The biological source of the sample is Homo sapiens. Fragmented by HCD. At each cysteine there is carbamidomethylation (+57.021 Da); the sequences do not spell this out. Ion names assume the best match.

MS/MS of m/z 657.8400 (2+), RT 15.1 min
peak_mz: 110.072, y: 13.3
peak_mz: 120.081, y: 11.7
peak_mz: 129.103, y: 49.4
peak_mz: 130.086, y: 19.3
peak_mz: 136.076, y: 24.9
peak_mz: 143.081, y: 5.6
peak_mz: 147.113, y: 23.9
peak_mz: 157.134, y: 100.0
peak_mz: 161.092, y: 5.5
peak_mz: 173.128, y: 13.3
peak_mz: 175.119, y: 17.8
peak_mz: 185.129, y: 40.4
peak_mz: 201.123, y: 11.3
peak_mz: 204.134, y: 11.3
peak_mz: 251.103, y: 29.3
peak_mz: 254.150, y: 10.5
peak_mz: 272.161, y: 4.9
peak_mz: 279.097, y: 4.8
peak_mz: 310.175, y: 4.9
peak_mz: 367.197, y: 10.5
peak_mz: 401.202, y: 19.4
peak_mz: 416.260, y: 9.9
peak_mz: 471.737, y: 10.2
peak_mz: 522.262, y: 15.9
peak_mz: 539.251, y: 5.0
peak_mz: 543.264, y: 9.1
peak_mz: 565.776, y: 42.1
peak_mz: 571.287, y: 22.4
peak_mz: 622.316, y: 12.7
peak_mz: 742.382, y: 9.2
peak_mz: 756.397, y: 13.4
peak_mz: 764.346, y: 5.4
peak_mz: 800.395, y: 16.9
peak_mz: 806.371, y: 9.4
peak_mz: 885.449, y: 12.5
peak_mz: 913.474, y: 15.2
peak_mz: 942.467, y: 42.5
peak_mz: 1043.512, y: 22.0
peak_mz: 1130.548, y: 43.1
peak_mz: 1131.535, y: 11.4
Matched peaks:
204.134: y2 +KG
367.197: y3 +Y
571.287: y5 +FG
756.397: y7 +KG
885.449: y8 +E
942.467: y9 +G
471.737: y9 2+
1043.512: y10 +T
522.262: y10 2+
1130.548: y11 +S
565.776: y11 2+
622.316: y12 2+ +L
185.129: b2 +AL
272.161: b3 +S
254.150: b3-H2O
157.134: a2
173.128: internal LS-CO
201.123: internal LS
120.081: immonium F
136.076: immonium Y
Candidate: ALSTGEKGFGYKG
Match probability: 99%
Calculated mass: 1313.6616 Da
Precursor mass error: +3.0 ppm
From protein: Peptidyl-prolyl cis-trans isomerase A (PPIA, P62937)
Location: 38-50
Measured neutral mass: 1313.665 Da
Residues whose order the peaks leave open: K7-G8, F9-G10, K12-G13